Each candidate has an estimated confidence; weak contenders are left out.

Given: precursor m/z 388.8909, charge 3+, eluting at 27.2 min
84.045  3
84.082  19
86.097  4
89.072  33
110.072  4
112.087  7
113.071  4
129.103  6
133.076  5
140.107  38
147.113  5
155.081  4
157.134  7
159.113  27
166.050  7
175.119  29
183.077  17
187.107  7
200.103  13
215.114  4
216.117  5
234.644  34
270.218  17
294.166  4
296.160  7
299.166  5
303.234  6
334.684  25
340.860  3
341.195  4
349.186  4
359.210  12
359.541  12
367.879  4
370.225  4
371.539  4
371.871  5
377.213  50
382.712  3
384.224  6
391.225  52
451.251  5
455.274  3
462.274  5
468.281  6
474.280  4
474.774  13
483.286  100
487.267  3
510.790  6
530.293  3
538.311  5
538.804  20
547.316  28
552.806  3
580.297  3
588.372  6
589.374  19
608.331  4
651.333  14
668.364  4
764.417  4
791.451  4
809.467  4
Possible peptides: {"AQK[Propionyl]IAEHRR": "probable, 90%"}
Modified residues: propionylation on K3
Formula: C49H85N19O14
Precursor mass error: -1.3 ppm
Intensity explained: 54%
Bonds covered: 7 of 8
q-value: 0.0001
Source protein: Hsc70-interacting protein (ST13, P50502)
Residues: 228-236
Organism: Homo sapiens
Precursor neutral mass: 1163.651 Da
Annotated peaks:
- 483.286: y7++
- 391.225: y6++
- 234.644: y3++
- 175.119: y1
- 547.316: y8++
- 334.684: y5++
- 538.804: y8-NH3++
- 183.077: b2-NH3
- 651.333: y5-NH3
- 200.103: b2
- 474.774: y7-NH3++
- 112.087: imm(R-NH3)
- 468.281: y3
- 384.224: b3
- 451.251: y3-NH3
- 538.311: y8-H2O++
- 299.166: y4++
- 474.280: y7-H2O++
- 294.166: HR internal
- 86.097: imm(L/I)
- 110.072: imm(H)
- 668.364: y5
- 764.417: y6-NH3
- 487.267: b8-NH3++
- 580.297: y4-NH3
- 84.045: imm(E-H2O)
- 382.712: y6-NH3++

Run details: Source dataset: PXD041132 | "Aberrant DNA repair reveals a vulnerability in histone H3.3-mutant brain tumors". Sample origin: Homo sapiens. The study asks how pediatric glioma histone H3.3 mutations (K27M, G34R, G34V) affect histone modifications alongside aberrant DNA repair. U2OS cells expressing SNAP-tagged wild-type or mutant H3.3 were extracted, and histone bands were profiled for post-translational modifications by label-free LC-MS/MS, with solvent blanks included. Recorded for this sample: strain: U2OS; material: cells (histone gel bands from total extract). Protein cleavage by trypsin. Spectra were recorded on Q Exactive HF using HCD fragmentation.